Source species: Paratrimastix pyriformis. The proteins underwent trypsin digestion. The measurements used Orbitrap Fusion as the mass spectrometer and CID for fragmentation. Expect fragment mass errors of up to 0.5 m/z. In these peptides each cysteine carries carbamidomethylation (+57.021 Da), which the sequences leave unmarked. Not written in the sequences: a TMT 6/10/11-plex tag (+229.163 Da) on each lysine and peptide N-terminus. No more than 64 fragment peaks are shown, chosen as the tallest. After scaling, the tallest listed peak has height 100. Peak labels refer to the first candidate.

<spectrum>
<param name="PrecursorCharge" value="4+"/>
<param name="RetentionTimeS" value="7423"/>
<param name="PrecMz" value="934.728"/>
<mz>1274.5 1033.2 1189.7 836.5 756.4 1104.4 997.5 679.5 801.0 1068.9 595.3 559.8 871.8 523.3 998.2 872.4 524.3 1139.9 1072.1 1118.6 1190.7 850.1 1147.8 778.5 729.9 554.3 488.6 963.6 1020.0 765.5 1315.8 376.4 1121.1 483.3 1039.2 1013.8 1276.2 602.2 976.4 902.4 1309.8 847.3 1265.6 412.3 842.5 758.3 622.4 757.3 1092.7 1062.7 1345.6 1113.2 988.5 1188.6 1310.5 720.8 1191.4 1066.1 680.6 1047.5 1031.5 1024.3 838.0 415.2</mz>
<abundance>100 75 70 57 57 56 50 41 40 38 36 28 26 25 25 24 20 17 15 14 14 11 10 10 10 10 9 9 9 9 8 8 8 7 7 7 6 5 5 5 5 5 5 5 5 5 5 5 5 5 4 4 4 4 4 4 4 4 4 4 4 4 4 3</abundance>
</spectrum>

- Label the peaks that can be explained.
  y1 +K at 376.4 | y2 +F at 523.3 | y3 +V at 622.4 | y4 +G at 679.5 | y5 +V at 778.5 | y7 +GQ at 963.6 | y8 +E at 1092.7 | y12²⁺ at 756.4 | y14²⁺ +AT at 842.5 | y18²⁺ at 997.5 | y19²⁺ +A at 1033.2 | y20²⁺ +A at 1068.9 | y21²⁺ +A at 1104.4 | y22²⁺ +A at 1139.9 | y25²⁺ +PAT at 1274.5 | y26²⁺ +A at 1309.8 | b3 +DQE at 602.2 | b6 +SSA at 847.3 | b7 +E at 976.4 | b8 +A at 1047.5 | b9 +A at 1118.6 | b9²⁺ at 559.8 | b10 +A at 1189.7 | b13²⁺ +PAT at 729.9 | b14²⁺ +A at 765.5 | b15²⁺ +A at 801.0 | b16²⁺ +A at 836.5 | b17²⁺ +A at 871.8 | b22²⁺ at 1062.7 | b23²⁺ +T at 1113.2 | b5-H2O at 758.3 | b24-H2O²⁺ at 1147.8 | y4 isotope at 680.6 | b10 isotope at 1190.7

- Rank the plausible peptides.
  DQESSAEAAAPATAAAAPAAAATSGFQEGQVGVFK
Chance of being right: 0.99
Alternatives: nothing close

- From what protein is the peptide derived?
  leucine--tRNA ligase (PAPYR_1880, A0ABQ8URH5), residues 119 to 153.